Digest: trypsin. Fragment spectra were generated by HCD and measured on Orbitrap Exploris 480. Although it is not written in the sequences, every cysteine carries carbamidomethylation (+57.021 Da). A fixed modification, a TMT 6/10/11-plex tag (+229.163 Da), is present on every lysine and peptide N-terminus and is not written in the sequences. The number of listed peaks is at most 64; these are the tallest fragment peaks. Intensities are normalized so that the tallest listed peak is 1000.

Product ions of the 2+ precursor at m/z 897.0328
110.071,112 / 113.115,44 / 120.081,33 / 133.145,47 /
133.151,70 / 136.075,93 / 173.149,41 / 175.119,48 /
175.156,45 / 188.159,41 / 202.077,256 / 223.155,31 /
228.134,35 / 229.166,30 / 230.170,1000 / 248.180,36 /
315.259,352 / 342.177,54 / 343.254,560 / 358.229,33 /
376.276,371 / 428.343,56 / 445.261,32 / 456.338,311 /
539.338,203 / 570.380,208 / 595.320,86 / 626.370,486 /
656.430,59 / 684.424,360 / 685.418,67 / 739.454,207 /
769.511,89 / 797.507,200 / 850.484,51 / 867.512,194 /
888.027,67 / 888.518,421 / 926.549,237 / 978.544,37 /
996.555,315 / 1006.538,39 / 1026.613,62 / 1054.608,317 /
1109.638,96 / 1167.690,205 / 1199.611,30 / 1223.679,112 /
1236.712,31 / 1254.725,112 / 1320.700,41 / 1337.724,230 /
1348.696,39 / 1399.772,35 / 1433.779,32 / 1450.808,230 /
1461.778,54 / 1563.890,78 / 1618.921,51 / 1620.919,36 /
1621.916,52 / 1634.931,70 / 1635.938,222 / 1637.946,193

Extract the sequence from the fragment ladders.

The neutral mass of the precursor (m/z 897.0328, 2+) is 1792.051 Da.

y ladder as read from the C-terminus, with water plus a proton (19.018) as the base:
y1 376.276: +357.258 = K(+229.16)
y2 539.338: +163.062 = Y
y3 626.370: +87.032 = S
y4 739.454: +113.084 = L/I
y5 867.512: +128.058 = Q
y6 996.555: +129.043 = E
y7 1109.638: +113.083 = L/I
y8 1223.679: +114.041 = N
y9 1337.724: +114.045 = N
y10 1450.808: +113.084 = L/I
From the final y ion to the full peptide (MH+): 342.25 = L/I with the terminal +229.16

b ions in order from the N-terminus, measured from a proton (1.007):
b1 343.254: +342.247 = L/I with the terminal +229.16
b2 456.338: +113.084 = L/I
b3 570.380: +114.042 = N
b4 684.424: +114.044 = N
b5 797.507: +113.083 = L/I
b6 926.549: +129.042 = E
b7 1054.608: +128.059 = Q
b8 1167.690: +113.082 = L/I
b9 1254.725: +87.035 = S
MH+ - H2O - last b ion: 520.32 = possibly K(+229.16) + Y (order not shown)

IINNIEQISYK is the matched peptide, and its calculated mass is 1792.050 Da. The steps do not tell L from I, so the letters chosen there are not shown by the ladders.

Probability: 99%
Interpreted peaks: whole tag (230.170), b1 (343.254), y3 (626.370), precursor-NH3 2+ (888.518), y1 (376.276), b4 (684.424), a1 (315.259), b7 (1054.608), y6 (996.555), b2 (456.338), b6 (926.549), y9 (1337.724), y10 (1450.808), b3 (570.380), y4 (739.454), b8 (1167.690), y2 (539.338), b5 (797.507), y5 (867.512), y8 (1223.679), b9 (1254.725), y7 (1109.638), Y immonium (136.075), a5 (769.511), precursor-H2O 2+ (888.027), a7 (1026.613), a4 (656.430), a2 (428.343), internal-INN (342.177), y5-NH3 (850.484), y9-NH3 (1320.700), y6-H2O (978.544), b10-H2O (1399.772), internal-IN (228.134), y10-NH3 (1433.779), b9-H2O (1236.712)